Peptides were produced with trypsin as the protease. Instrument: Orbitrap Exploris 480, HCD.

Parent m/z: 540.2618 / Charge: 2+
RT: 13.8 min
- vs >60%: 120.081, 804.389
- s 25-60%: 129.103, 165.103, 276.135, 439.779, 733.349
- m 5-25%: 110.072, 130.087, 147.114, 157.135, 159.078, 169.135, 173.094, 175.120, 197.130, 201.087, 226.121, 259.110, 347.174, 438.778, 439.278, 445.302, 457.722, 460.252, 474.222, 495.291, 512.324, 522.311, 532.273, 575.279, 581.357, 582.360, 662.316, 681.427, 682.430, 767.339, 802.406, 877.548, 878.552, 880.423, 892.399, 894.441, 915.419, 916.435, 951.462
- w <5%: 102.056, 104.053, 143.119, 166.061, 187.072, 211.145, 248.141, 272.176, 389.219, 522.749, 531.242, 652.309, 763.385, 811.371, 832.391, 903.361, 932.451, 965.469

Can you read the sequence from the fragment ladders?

Precursor m/z 540.2618 at 2+ works out to 1078.509 Da neutral mass.

y series read C-terminus first; origin at water plus a proton (19.018):
y1 175.120: +156.102 = R
y3 389.219: +214.099 = a mass that would fit D + V
y4 460.252: +71.033 = A
y5 575.279: +115.027 = D
y6 662.316: +87.037 = S
y7 733.349: +71.033 = A
y8 804.389: +71.040 = A
y9 932.451: +128.062 = Q
Last y ion to whole peptide (MH+): 147.07 = F

b ladder as read from the N-terminus, with a proton (1.007) as the base:
b2 276.135: +275.128 = a mass that would fit F + Q, or K + M(+15.99)
b3 347.174: +71.039 = A

From these steps alone: FQAASDA<214.099>R.

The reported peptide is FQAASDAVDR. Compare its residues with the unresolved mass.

VD weighs 214.095, for the gap of 214.099.
The peptide's calculated mass is 1078.504 Da.

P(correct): 99%
What each peak is: 120.08 F immonium, 159.08 internal AS, 175.12 y1, 187.07 internal DA, 248.14 a2, 259.11 b2-17, 276.14 b2, 347.17 b3, 389.22 y3, 457.72 y9-18^2, 460.25 y4, 575.28 y5, 662.32 y6, 733.35 y7, 804.39 y8, 915.42 y9-17, 932.45 y9
Another precursor seems to contribute: KAIDDNFTR, 2+, precursor 540.28. Ions: 652.31 y5, 767.34 y6, 880.42 y7, 951.46 y8